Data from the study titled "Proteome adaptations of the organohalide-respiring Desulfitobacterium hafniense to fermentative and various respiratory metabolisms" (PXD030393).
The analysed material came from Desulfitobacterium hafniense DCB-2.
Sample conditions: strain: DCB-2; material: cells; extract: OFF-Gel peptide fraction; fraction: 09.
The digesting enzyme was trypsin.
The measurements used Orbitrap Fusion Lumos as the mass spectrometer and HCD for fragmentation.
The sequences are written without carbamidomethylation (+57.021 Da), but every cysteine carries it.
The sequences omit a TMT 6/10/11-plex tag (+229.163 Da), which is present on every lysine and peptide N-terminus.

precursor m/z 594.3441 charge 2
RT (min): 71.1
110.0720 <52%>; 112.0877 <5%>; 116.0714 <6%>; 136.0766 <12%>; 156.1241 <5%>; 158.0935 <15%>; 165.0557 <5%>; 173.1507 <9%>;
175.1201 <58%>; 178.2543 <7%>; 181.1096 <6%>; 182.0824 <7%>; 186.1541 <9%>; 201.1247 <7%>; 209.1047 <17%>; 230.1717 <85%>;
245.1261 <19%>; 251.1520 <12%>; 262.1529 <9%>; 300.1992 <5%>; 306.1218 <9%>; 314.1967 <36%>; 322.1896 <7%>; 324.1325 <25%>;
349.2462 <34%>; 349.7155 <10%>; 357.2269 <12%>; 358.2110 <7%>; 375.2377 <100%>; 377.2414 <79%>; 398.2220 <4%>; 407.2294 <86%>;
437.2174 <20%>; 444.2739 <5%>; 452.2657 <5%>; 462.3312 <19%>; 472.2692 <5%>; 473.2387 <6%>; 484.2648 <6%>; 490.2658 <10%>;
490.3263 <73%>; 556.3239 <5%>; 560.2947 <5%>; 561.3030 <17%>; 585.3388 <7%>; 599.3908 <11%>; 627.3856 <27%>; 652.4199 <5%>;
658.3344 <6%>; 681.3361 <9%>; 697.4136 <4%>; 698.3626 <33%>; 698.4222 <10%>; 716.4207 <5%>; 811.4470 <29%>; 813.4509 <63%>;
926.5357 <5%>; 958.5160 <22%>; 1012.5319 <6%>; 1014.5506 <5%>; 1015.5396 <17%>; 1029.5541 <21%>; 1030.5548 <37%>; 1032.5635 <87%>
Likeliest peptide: FIHADLSR
Probability correct: 0.99
Alternative assignments: none
Mods: only the fixed ones
Elemental formula: C51[13C]4H87N14[15N]O14
Monoisotopic mass: 1186.6661 Da
Matched intensity: 74%
Protein's organism: Desulfitobacterium hafniense
Order not fixed by the main ion series: none
Interpreted peaks:
* 175.1201 = y1
* 262.1529 = y2
* 375.2377 = y3
* 490.2658 = y4
* 561.3030 = y5
* 698.3626 = y6
* 811.4470 = y7
* 377.2414 = b1
* 490.3263 = b2
* 627.3856 = b3
* 698.4222 = b4
* 349.7155 = b4++
* 813.4509 = b5
* 407.2294 = b5++
* 926.5357 = b6
* 158.0935 = y1-NH3
* 245.1261 = y2-NH3
* 357.2269 = y3-H2O
* 358.2110 = y3-NH3
* 473.2387 = y4-NH3
* 681.3361 = y6-NH3
* 398.2220 = b5-H2O++
* 349.2462 = a1
* 462.3312 = a2
* 599.3908 = a3
* 585.3388 = parent-H2O++
* 181.1096 = internal HA-CO
* 201.1247 = internal LS
* 209.1047 = internal HA
* 251.1520 = internal IH
* 322.1896 = internal IHA
* 324.1325 = internal HAD
* 437.2174 = internal IHAD
* 110.0720 = immonium H
* 112.0877 = immonium R-NH3
* 230.1717 = whole tag